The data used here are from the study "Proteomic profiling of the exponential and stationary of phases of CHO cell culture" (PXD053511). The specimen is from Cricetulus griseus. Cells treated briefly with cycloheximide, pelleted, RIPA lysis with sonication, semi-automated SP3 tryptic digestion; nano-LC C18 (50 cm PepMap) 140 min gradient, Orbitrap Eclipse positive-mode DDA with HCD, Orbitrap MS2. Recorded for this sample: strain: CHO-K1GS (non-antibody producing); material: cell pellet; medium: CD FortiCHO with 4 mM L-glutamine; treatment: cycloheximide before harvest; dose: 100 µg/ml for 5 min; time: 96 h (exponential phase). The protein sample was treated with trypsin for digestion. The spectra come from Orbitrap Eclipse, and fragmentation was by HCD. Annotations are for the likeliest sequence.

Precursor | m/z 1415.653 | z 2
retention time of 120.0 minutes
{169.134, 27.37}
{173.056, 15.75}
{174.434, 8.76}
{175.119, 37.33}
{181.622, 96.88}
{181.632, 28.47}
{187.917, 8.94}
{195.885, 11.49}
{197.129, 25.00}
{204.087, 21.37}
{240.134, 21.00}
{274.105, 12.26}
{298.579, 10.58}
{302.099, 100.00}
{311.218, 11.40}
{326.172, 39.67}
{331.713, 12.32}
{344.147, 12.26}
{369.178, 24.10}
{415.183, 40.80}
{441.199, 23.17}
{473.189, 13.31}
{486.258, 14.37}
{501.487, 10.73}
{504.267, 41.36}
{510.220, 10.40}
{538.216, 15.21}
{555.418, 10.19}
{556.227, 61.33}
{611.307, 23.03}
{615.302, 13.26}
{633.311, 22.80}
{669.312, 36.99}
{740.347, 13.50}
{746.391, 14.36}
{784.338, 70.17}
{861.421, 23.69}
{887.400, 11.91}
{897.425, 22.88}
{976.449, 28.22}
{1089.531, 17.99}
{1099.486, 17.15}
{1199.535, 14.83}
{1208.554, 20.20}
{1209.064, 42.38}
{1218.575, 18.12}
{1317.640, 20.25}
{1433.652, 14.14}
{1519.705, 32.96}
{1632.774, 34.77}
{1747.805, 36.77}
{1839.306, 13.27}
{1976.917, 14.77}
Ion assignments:
b3: 302.099
int. PVEDD: 556.227
y21(2+) 13C: 1209.064
y4: 504.267
b4: 415.183
int. PVE: 326.172
int. PVEDDI: 669.312
y15: 1747.805
y14: 1632.774
y13: 1519.705
y8: 976.449
int. PV-CO: 169.134
int. PV: 197.129
y7: 861.421
int. PVED: 441.199
b6: 611.307
y5: 633.311
y11: 1317.640
y21(2+): 1208.554
y10: 1218.575
y9: 1089.531
b2: 173.056
y4-H2O: 486.258
y6: 746.391
b7: 740.347
int. EDDI: 473.189
y5-H2O: 615.302
int. VED: 344.147
a3: 274.105
Hits: {"DGELPVEDDIDLSDVELDDLEKDEL": "firm"}
Modified residues: none
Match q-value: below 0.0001
Order not shown by the fragments: D1-G2, P5-V6, D8-I10, S13-D14, K22-L25